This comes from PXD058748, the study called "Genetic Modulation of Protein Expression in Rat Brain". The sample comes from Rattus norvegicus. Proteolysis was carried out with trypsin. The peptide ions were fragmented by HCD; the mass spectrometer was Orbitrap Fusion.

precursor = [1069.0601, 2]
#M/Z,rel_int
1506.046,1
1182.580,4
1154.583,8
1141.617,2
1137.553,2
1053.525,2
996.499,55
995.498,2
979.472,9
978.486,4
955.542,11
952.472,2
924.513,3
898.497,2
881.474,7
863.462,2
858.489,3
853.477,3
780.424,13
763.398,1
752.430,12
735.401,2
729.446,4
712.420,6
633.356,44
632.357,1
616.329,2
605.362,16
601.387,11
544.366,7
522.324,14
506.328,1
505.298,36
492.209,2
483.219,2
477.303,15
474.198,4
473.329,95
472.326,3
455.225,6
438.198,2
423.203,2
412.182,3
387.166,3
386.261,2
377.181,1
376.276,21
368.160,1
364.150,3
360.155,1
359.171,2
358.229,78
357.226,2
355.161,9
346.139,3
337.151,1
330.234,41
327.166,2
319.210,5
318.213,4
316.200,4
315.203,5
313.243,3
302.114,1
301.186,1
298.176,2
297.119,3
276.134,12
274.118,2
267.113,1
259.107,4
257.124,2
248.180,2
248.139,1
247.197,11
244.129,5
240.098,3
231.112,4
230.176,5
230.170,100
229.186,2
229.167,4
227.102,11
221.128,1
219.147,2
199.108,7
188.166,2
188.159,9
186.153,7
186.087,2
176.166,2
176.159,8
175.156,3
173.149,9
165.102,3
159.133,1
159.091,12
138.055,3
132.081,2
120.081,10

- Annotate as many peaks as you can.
  376.276 is y1 +K[TMT6plex]; 473.329 is y2 +P; 544.366 is y3 +A; 601.387 is y4 +G; 729.446 is y5 +Q; 858.489 is y6 +E; 955.542 is y7 +P; 1141.617 is y8 +W; 358.229 is b1 +[TMT6plex]-Q; 505.298 is b2 +F; 633.356 is b3 +Q; 780.424 is b4 +F; 881.474 is b5 +T; 996.499 is b6 +D; 1182.580 is b7 +W; 712.420 is y5-NH3; 616.329 is b3-NH3; 763.398 is b4-NH3; 863.462 is b5-H2O; 978.486 is b6-H2O; 979.472 is b6-NH3; 330.234 is a1; 477.303 is a2; 605.362 is a3; 752.430 is a4; 853.477 is a5; 1154.583 is a7; 186.087 is internal QG; 199.108 is internal PE-CO; 227.102 is internal PE; 248.139 is internal FQ-CO; 257.124 is internal QGA; 274.118 is internal DW-CO; 276.134 is internal FQ; 302.114 is internal DW; 337.151 is internal PEQ-H2O; 346.139 is internal FTD-H2O; 355.161 is internal PEQ; 359.171 is internal QFT-H2O; 364.150 is internal FTD; 377.181 is internal QFT; 412.182 is internal PEQG; 423.203 is internal FQF; 483.219 is internal PEQGA; 492.209 is internal QFTD; 120.081 is immonium F; 159.091 is immonium W; 230.170 is cleaved tag

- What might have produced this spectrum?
  #1 [TMT6plex]-QFQFTDWPEQGAPK[TMT6plex] (confident, 99%)

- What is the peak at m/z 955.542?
  Ion y7 is the peak at m/z 955.542: the last 7 residues (PEQGAPK), charge 1+.